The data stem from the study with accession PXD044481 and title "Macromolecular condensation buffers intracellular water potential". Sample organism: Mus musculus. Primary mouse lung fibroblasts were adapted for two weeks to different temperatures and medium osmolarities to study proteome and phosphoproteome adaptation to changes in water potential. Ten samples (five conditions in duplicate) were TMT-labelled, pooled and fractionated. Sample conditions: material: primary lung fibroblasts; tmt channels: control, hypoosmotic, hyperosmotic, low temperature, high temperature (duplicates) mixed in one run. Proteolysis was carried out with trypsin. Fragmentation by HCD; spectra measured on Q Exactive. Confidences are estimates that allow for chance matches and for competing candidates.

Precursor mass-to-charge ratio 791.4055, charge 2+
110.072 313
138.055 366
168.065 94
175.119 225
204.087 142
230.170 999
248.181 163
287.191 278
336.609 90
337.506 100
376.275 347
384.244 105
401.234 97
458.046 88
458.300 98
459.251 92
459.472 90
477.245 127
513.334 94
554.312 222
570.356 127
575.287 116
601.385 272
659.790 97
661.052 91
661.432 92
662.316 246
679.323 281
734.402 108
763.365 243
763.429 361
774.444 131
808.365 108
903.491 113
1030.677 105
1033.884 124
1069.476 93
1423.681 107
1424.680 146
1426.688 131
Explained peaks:
| m/z | ion |
|---|---|
| 230.170 | cleaved tag |
| 376.275 | y1 |
| 110.072 | Imm-H |
| 679.323 | b4 |
| 287.191 | b1 |
| 774.444 | y5 |
| 570.356 | y3 |
| 903.491 | y6 |
| 808.365 | b5 |
| 401.234 | b2 |
| 513.334 | y2 |
| 1069.476 | b8 |
Hits:
1) (+229.16)-GNYDEGFGHK(+229.16): very strong, 99%
Mass error: -1.6 ppm
Share of listed intensity explained: 41%
Backbone bonds with an ion: 7 of 9
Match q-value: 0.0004
Measured neutral mass: 1580.796 Da
Residues whose order the peaks leave open: Y3-D4, G6-F7